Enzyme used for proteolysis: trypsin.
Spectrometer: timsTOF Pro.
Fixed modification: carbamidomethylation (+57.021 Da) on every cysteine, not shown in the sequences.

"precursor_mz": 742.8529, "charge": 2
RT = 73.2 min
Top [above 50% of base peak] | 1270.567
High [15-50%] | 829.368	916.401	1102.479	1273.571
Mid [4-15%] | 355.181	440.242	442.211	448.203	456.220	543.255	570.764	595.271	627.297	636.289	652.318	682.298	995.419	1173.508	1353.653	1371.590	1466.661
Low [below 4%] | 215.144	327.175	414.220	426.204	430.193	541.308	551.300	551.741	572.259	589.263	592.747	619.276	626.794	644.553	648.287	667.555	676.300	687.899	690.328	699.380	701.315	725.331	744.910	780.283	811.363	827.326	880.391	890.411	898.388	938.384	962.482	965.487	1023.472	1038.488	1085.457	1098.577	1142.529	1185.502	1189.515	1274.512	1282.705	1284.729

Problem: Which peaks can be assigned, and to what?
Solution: 448.203: y4 | 595.271: y5 +F | 682.298: y6 +S | 829.368: y7 +F | 916.401: y8 +S | 1102.479: y9 +W | 551.741: y9++ | 1173.508: y10 +A | 1270.567: y11 +P | 1371.590: y12 +T | 430.193: y4-H2O | 811.363: y7-H2O | 898.388: y8-H2O | 1085.457: y9-NH3 | 626.794: y11-H2O++ | 551.300: b5-H2O | 456.220: int(TPAW)

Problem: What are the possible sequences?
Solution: LTPAWSFSFGDEK
Confidence in the match: 0.99

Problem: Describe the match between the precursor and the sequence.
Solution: The calculated m/z equals 742.8564; accordingly, the error equals -4.8 ppm.

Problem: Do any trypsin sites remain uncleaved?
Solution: None were missed.

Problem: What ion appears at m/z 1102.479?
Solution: m/z 1102.479 is identified as y9, representing the last 9 residues (WSFSFGDEK), charge 1+.